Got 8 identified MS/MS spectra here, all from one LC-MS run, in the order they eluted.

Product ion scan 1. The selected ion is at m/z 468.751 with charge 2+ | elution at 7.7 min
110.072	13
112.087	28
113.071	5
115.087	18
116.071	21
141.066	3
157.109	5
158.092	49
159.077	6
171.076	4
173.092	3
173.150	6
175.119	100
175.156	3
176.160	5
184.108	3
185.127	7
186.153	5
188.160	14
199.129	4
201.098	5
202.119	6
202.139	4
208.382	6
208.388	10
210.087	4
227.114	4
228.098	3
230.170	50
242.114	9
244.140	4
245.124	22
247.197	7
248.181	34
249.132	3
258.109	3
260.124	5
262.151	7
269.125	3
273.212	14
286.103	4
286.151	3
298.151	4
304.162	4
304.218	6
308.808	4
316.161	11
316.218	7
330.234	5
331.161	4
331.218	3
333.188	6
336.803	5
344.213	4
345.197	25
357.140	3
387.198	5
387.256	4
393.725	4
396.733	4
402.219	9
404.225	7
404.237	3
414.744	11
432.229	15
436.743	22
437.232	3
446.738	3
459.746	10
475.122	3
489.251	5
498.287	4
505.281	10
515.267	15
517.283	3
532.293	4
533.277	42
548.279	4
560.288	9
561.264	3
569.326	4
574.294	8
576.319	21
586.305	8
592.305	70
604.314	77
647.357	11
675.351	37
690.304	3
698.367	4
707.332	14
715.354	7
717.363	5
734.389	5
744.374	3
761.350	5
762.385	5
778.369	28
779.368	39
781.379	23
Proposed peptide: [+229.1629]-DSTAASR
Estimated confidence: almost certain
Precursor neutral mass: 935.487 Da
Peaks accounted for: 175.119 -> y1; 262.151 -> y2; 333.188 -> y3; 404.225 -> y4; 592.305 -> y6; 345.197 -> b1; 432.229 -> b2; 533.277 -> b3; 604.314 -> b4; 675.351 -> b5; 762.385 -> b6; 157.109 -> y1-H2O; 158.092 -> y1-NH3; 244.140 -> y2-H2O; 245.124 -> y2-NH3; 316.161 -> y3-NH3; 387.198 -> y4-NH3; 574.294 -> y6-H2O; 515.267 -> b3-H2O; 586.305 -> b4-H2O; 744.374 -> b6-H2O; 404.237 -> a2; 576.319 -> a4; 647.357 -> a5; 734.389 -> a6; 459.746 -> parent-H2O 2+; 141.066 -> internal AS-H2O; 159.077 -> internal AS; 173.092 -> internal TA; 242.114 -> internal STA-H2O; 260.124 -> internal STA; 331.161 -> internal STAA; 112.087 -> Imm-R-NH3; 230.170 -> cleaved tag

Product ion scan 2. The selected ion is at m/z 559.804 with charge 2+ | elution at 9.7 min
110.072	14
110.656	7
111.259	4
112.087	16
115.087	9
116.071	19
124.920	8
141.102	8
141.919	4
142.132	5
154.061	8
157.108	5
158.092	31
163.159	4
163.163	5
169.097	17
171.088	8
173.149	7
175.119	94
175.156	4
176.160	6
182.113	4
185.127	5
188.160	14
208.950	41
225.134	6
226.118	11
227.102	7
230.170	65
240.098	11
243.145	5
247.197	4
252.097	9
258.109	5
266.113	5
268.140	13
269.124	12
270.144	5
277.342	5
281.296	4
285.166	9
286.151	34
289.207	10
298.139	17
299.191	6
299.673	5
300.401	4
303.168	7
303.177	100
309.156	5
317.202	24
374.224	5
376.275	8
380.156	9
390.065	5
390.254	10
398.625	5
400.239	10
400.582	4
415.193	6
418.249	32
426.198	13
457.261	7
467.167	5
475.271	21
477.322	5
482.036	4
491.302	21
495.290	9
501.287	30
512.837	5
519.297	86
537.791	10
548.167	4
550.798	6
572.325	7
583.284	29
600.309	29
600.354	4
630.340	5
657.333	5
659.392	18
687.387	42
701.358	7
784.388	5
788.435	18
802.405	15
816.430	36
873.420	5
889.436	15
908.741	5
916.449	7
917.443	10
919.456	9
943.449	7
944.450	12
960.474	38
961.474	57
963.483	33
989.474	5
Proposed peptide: [+229.1629]-STTPAEQR
Estimated confidence: almost certain
Precursor neutral mass: 1117.593 Da
Peaks accounted for: 175.119 -> y1; 303.177 -> y2; 600.309 -> y5; 701.358 -> y6; 802.405 -> y7; 317.202 -> b1; 418.249 -> b2; 519.297 -> b3; 687.387 -> b5; 816.430 -> b6; 157.108 -> y1-H2O; 158.092 -> y1-NH3; 285.166 -> y2-H2O; 286.151 -> y2-NH3; 415.193 -> y3-NH3; 583.284 -> y5-NH3; 784.388 -> y7-H2O; 400.239 -> b2-H2O; 501.287 -> b3-H2O; 289.207 -> a1; 390.254 -> a2; 491.302 -> a3; 659.392 -> a5; 788.435 -> a6; 550.798 -> parent-H2O 2+; 141.102 -> internal PA-CO; 169.097 -> internal PA; 240.098 -> internal EQ-H2O; 258.109 -> internal EQ; 270.144 -> internal TPA; 298.139 -> internal PAE; 426.198 -> internal PAEQ; 112.087 -> Imm-R-NH3; 230.170 -> cleaved tag

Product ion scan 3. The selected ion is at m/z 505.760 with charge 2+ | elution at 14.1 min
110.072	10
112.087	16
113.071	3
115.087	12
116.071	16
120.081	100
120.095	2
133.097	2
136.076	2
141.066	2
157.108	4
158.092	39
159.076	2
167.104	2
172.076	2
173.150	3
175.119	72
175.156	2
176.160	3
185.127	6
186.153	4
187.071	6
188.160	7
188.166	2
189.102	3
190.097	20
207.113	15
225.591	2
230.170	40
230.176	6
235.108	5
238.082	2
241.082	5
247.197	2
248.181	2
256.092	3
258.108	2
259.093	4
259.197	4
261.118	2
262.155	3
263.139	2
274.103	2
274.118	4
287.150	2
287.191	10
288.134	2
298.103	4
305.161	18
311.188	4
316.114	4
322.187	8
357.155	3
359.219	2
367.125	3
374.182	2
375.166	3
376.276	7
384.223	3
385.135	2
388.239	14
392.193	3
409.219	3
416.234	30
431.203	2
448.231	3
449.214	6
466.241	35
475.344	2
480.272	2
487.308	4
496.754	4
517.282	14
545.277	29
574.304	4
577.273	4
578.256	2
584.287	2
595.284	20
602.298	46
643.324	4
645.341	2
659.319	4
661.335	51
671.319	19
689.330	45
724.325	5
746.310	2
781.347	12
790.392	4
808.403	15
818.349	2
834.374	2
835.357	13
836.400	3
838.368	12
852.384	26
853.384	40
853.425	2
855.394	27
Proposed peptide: [+229.1629]-GEEGSFR
Estimated confidence: almost certain
Protein match: Unconventional myosin-XVIIIa (MYO18A, Q92614); Precursor neutral mass: 1009.505 Da
Peaks accounted for: 175.119 -> y1; 322.187 -> y2; 409.219 -> y3; 466.241 -> y4; 595.284 -> y5; 724.325 -> y6; 287.191 -> b1; 416.234 -> b2; 545.277 -> b3; 602.298 -> b4; 689.330 -> b5; 836.400 -> b6; 157.108 -> y1-H2O; 158.092 -> y1-NH3; 305.161 -> y2-NH3; 392.193 -> y3-NH3; 448.231 -> y4-H2O; 449.214 -> y4-NH3; 577.273 -> y5-H2O; 578.256 -> y5-NH3; 584.287 -> b4-H2O; 671.319 -> b5-H2O; 259.197 -> a1; 388.239 -> a2; 517.282 -> a3; 574.304 -> a4; 661.335 -> a5; 808.403 -> a6; 496.754 -> parent-H2O 2+; 159.076 -> internal EG-CO; 187.071 -> internal EG; 207.113 -> internal SF-CO; 235.108 -> internal SF; 241.082 -> internal EE-H2O; 256.092 -> internal EGS-H2O; 259.093 -> internal EE; 274.103 -> internal EGS; 298.103 -> internal EEG-H2O; 316.114 -> internal EEG; 112.087 -> Imm-R-NH3; 120.081 -> Imm-F; 230.170 -> cleaved tag

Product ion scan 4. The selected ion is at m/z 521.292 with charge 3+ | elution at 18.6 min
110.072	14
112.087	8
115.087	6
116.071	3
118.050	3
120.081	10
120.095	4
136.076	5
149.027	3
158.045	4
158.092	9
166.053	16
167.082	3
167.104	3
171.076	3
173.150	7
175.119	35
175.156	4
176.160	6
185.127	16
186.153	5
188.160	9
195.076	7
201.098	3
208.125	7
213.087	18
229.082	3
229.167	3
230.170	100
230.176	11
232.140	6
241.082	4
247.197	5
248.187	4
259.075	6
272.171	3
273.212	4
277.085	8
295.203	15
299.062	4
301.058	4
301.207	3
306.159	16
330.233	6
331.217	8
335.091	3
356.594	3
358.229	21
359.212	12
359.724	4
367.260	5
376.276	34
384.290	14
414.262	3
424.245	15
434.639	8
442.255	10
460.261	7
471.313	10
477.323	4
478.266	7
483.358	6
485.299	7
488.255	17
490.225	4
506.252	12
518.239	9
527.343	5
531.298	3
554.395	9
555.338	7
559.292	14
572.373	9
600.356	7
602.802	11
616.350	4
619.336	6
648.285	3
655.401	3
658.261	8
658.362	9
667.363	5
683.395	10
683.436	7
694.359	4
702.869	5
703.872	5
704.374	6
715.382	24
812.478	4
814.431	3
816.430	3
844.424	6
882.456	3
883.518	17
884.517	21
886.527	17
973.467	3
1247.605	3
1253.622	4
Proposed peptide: [+229.1629]-QLEDEEGRK[+229.1629]
Estimated confidence: almost certain
Protein match: Hyaluronan mediated motility receptor (HMMR, O75330); Precursor neutral mass: 1560.854 Da
Peaks accounted for: 376.276 -> y1; 295.203 -> y3 2+; 359.724 -> y4 2+; 424.245 -> y5 2+; 358.229 -> b1; 471.313 -> b2; 600.356 -> b3; 715.382 -> b4; 844.424 -> b5; 973.467 -> b6; 572.373 -> y3-NH3; 330.233 -> a1; 816.430 -> a5; 112.087 -> Imm-R-NH3; 230.170 -> cleaved tag

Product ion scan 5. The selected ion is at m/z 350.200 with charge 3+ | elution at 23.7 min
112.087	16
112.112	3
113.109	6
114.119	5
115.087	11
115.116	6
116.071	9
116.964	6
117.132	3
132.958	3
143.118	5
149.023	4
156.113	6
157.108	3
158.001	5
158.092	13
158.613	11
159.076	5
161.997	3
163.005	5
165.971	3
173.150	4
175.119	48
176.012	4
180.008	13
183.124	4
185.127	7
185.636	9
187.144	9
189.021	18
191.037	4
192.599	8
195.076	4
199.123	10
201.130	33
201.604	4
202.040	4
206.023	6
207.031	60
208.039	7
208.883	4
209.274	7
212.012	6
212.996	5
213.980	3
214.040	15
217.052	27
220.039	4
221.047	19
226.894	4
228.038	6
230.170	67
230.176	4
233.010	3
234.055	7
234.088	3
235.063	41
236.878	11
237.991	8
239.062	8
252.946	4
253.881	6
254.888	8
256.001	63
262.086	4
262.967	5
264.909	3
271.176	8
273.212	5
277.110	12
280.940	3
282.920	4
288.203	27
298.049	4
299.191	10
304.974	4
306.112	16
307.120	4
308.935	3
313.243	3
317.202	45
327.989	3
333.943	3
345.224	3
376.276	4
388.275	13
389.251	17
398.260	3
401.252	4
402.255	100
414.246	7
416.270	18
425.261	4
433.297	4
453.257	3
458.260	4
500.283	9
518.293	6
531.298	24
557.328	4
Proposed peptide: [+229.1629]-SVDETLR
Estimated confidence: almost certain
Precursor neutral mass: 1047.578 Da
Peaks accounted for: 175.119 -> y1; 288.203 -> y2; 389.251 -> y3; 518.293 -> y4; 317.202 -> b1; 416.270 -> b2; 531.298 -> b3; 157.108 -> y1-H2O; 158.092 -> y1-NH3; 271.176 -> y2-NH3; 500.283 -> y4-H2O; 398.260 -> b2-H2O; 388.275 -> a2; 112.087 -> Imm-R-NH3; 230.170 -> cleaved tag

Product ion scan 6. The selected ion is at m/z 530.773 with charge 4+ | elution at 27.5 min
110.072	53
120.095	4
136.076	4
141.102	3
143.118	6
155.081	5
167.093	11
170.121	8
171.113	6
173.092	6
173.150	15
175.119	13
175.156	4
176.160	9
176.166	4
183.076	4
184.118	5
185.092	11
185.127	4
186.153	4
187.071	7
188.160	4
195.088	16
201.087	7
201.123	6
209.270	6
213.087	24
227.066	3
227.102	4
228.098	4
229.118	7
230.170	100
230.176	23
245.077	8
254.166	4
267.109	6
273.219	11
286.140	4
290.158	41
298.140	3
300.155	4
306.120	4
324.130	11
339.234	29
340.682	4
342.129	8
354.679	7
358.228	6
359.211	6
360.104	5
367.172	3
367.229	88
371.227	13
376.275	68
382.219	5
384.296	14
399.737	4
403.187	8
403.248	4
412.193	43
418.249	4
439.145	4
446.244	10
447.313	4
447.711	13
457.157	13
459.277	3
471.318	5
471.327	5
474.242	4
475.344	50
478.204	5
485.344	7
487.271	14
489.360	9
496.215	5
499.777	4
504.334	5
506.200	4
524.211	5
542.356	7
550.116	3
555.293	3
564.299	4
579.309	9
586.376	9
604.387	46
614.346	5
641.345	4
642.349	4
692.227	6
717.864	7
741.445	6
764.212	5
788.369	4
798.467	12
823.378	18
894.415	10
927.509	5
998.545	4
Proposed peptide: [+229.1629]-HPDEDAVEAEGHEVK[+229.1629]
Estimated confidence: almost certain
Protein match: Serine/threonine-protein phosphatase 4 regulatory subunit 2 (PPP4R2, Q9NY27); Precursor neutral mass: 2119.063 Da
Peaks accounted for: 376.275 -> y1; 475.344 -> y2; 604.387 -> y3; 741.445 -> y4; 371.227 -> y4 2+; 798.467 -> y5; 399.737 -> y5 2+; 927.509 -> y6; 998.545 -> y7; 499.777 -> y7 2+; 564.299 -> y8 2+; 367.229 -> b1; 184.118 -> b1 2+; 579.309 -> b3; 290.158 -> b3 2+; 354.679 -> b4 2+; 823.378 -> b5; 412.193 -> b5 2+; 894.415 -> b6; 447.711 -> b6 2+; 586.376 -> y3-H2O; 555.293 -> y8-H2O 2+; 403.187 -> b5-H2O 2+; 339.234 -> a1; 143.118 -> internal AV-CO; 167.093 -> internal GH-CO; 171.113 -> internal AV; 173.092 -> internal EA-CO; 183.076 -> internal EA-H2O; 185.092 -> internal PD-CO; 187.071 -> internal DA; 195.088 -> internal GH; 201.087 -> internal EA; 201.123 -> internal VE-CO; 213.087 -> internal PD; 227.066 -> internal DE-H2O; 229.118 -> internal VE; 245.077 -> internal DE; 267.109 -> internal HE; 286.140 -> internal DAV; 300.155 -> internal AVE; 306.120 -> internal EGH-H2O; 324.130 -> internal EGH; 342.129 -> internal PDE; 360.104 -> internal DED; 457.157 -> internal PDED; 110.072 -> Imm-H; 230.170 -> cleaved tag

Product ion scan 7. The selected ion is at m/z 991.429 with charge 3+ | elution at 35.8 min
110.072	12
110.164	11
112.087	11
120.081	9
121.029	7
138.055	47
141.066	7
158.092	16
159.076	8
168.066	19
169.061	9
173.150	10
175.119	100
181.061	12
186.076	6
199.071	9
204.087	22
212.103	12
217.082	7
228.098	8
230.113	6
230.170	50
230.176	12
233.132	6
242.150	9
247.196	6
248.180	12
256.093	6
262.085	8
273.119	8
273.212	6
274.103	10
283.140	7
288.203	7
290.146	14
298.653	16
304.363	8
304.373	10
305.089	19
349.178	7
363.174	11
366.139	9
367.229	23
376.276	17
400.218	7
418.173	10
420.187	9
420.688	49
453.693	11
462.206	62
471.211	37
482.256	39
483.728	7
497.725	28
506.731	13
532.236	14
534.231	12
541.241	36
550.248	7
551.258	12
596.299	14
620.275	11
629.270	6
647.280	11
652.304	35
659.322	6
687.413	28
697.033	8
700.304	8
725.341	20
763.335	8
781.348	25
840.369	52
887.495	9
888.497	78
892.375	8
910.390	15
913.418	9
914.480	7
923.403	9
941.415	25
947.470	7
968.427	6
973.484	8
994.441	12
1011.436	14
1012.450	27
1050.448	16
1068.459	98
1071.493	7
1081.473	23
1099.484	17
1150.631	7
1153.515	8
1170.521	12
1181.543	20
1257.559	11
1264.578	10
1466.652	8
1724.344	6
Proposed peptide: [+229.1629]-HDNEDTASASEGSNM[+15.9949]IGTEETNFDR
Estimated confidence: almost certain
Protein match: Syndetin (VPS50, Q96JG6); Precursor neutral mass: 2971.265 Da
Peaks accounted for: 175.119 -> y1; 290.146 -> y2; 551.258 -> y4; 652.304 -> y5; 781.348 -> y6; 910.390 -> y7; 1011.436 -> y8; 1068.459 -> y9; 1181.543 -> y10; 367.229 -> b1; 482.256 -> b2; 596.299 -> b3; 298.653 -> b3 2+; 725.341 -> b4; 363.174 -> b4 2+; 840.369 -> b5; 420.688 -> b5 2+; 941.415 -> b6; 471.211 -> b6 2+; 1012.450 -> b7; 506.731 -> b7 2+; 1099.484 -> b8; 550.248 -> b8 2+; 1170.521 -> b9; 1257.559 -> b10; 158.092 -> y1-NH3; 273.119 -> y2-NH3; 420.187 -> y3-NH3; 534.231 -> y4-NH3; 763.335 -> y6-H2O; 892.375 -> y7-H2O; 1050.448 -> y9-H2O; 1264.578 -> y11-CH4SO; 923.403 -> b6-H2O; 462.206 -> b6-H2O 2+; 994.441 -> b7-H2O; 497.725 -> b7-H2O 2+; 1081.473 -> b8-H2O; 541.241 -> b8-H2O 2+; 620.275 -> b10-H2O 2+; 913.418 -> a6; 1071.493 -> a8; 141.066 -> internal AS-H2O; 159.076 -> internal AS; 199.071 -> internal DT-H2O; 212.103 -> internal ASA-H2O; 217.082 -> internal DT; 230.113 -> internal ASA; 256.093 -> internal SEG-H2O; 262.085 -> internal NM[+15.9949]; 274.103 -> internal SEG; 110.072 -> Imm-H; 112.087 -> Imm-R-NH3; 120.081 -> Imm-F; 230.170 -> cleaved tag

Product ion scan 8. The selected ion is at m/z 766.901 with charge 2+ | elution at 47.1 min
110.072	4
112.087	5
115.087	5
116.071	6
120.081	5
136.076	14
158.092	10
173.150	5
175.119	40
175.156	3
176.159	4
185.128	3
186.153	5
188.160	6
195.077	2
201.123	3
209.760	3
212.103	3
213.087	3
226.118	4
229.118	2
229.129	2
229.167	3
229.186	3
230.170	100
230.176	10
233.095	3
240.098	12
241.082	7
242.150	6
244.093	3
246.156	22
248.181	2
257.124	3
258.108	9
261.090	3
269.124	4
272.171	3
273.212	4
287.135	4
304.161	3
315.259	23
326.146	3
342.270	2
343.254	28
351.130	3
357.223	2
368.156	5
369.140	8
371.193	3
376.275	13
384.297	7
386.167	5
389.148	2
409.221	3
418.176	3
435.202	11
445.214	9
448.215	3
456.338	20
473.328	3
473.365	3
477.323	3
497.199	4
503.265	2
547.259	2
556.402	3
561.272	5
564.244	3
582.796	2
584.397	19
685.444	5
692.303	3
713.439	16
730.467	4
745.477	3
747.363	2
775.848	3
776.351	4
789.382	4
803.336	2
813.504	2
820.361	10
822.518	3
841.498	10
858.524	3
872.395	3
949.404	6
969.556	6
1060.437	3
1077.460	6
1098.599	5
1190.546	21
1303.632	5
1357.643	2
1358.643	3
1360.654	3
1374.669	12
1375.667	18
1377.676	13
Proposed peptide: [+229.1629]-ILQEQQEMER
Estimated confidence: almost certain
Protein match: Harmonin (USH1C, Q9Y6N9); Precursor neutral mass: 1531.787 Da
Peaks accounted for: 175.119 -> y1; 304.161 -> y2; 435.202 -> y3; 564.244 -> y4; 692.303 -> y5; 820.361 -> y6; 949.404 -> y7; 1077.460 -> y8; 1190.546 -> y9; 343.254 -> b1; 456.338 -> b2; 584.397 -> b3; 713.439 -> b4; 841.498 -> b5; 969.556 -> b6; 1098.599 -> b7; 158.092 -> y1-NH3; 287.135 -> y2-NH3; 418.176 -> y3-NH3; 803.336 -> y6-NH3; 1060.437 -> y8-NH3; 315.259 -> a1; 556.402 -> a3; 685.444 -> a4; 813.504 -> a5; 368.156 -> internal QEQ-H2O; 371.193 -> internal LQE; 386.167 -> internal QEQ; 389.148 -> internal QEM; 112.087 -> Imm-R-NH3; 230.170 -> cleaved tag

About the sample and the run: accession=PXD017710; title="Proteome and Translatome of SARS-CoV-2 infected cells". The specimen is from Homo sapiens. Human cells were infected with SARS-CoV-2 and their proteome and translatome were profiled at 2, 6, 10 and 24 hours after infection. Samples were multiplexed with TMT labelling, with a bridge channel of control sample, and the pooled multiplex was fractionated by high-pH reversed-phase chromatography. Experimental condition: run type: fraction series; material: cells; fraction: 1. The digesting enzyme was trypsin. Data were collected with HCD fragmentation on Q Exactive HF.